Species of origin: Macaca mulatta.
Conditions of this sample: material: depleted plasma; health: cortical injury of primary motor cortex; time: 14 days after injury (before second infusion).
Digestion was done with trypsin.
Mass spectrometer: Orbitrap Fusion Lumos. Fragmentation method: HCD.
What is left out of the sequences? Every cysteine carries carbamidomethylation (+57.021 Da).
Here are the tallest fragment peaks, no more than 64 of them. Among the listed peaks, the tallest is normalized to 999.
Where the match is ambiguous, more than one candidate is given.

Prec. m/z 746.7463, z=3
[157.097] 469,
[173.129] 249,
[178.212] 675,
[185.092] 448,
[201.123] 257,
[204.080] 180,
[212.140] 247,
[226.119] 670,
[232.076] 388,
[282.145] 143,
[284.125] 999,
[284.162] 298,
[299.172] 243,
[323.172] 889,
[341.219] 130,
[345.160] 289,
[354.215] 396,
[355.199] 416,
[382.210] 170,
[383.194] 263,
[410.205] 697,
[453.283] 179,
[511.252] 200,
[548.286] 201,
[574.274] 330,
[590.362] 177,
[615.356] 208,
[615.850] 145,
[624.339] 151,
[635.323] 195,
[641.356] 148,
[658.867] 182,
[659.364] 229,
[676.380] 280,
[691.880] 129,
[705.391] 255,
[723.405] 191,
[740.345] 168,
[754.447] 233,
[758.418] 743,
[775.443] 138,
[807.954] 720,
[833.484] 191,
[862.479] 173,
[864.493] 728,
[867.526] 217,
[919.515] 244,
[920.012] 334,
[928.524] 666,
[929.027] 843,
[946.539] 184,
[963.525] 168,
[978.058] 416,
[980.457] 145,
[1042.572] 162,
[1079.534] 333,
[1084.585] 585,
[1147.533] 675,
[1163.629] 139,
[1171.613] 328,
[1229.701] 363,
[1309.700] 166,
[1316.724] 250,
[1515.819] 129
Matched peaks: b3+ (284.125) | y16++ 13C (929.027) | y13++ (758.418) | y15++ (864.493) | y14++ (807.954) | y16++ (928.524) | a4+ (355.199) | y17++ (978.058) | y10+ (1229.701) | y16-NH3++ (920.012) | b4+ (383.194) | y6+ (705.391) | y11+ (1316.724) | y16-H2O++ (919.515) | internal VAQ (299.172) | y11++ 13C (659.364) | y10++ (615.356) | b5+ (511.252) | b7+ (723.405) | y7+ (833.484) | y11++ (658.867) | y5+ (590.362) | y18++ (1042.572) | b6+ (624.339) | internal VQL (341.219) | y13+ (1515.819)
Likeliest peptide: GPEVQLVAQSPWLKDSLSRK [0.99]
Modifications: none
Backbone bonds with an ion: 11 of 19
Neutral mass: 2237.217 Da
Stretches of unproven order: G1-P2, A8-Q9, P11-L13, S16-K20